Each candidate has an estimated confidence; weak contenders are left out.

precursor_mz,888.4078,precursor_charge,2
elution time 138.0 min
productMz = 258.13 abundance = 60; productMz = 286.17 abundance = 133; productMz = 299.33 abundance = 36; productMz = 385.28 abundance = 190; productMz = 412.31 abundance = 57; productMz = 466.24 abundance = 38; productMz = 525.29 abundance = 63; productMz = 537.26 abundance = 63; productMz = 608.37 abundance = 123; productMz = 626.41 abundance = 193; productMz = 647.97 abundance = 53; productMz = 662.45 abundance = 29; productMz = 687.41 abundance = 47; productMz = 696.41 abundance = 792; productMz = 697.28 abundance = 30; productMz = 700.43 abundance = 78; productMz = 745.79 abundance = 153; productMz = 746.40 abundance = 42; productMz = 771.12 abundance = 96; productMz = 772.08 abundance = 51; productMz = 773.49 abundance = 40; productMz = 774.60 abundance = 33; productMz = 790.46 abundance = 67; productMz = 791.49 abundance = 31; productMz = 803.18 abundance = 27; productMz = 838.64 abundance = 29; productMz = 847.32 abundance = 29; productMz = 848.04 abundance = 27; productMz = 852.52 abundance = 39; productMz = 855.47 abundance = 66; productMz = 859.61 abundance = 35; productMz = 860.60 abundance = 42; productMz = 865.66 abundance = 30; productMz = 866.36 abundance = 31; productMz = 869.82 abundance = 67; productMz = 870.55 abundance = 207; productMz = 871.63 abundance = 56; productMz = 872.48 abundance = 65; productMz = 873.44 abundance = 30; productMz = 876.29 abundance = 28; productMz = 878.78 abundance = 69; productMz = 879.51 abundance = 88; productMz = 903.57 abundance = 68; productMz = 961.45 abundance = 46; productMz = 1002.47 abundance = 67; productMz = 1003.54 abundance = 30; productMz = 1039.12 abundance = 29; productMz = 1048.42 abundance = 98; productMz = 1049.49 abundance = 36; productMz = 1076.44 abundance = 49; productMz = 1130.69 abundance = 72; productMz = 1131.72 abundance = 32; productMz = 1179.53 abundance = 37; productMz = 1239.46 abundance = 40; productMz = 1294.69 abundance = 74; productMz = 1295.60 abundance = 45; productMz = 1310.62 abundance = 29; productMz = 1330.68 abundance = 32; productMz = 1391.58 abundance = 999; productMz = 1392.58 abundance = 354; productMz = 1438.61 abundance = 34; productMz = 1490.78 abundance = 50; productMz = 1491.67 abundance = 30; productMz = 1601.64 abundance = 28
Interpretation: [Carbamidomethyl]-DLVPDMSNFYAQYR
Assignment confidence: 0.70
Observed mass: 1774.801 Da
Labelled peaks:
ion	m/z
y3	466.24
y4	537.26
y6	847.32
y7	961.45
y8	1048.42
y9	1179.53
y10	1294.69
y10^2	647.97
y11	1391.58
y11^2	696.41
y12	1490.78
y12^2	745.79
b2	286.17
b3	385.28
b9	1076.44
b10	1239.46
b11	1310.62
b12	1438.61
b13	1601.64
a2	258.13
parent-18^2	879.51
y8+i	1049.49
y10+i	1295.60
y11+i	1392.58
y12+i	1491.67

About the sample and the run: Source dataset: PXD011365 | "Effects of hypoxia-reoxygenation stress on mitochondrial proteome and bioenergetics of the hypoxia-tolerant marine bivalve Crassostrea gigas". The sample was taken from Magallana gigas. Conditions of this sample: material: gill mitochondria; extract: phosphoprotein-enriched mitochondrial proteins. Enzyme used for proteolysis: trypsin. These are CID spectra. Fragment m/z values are accurate only to about 0.5.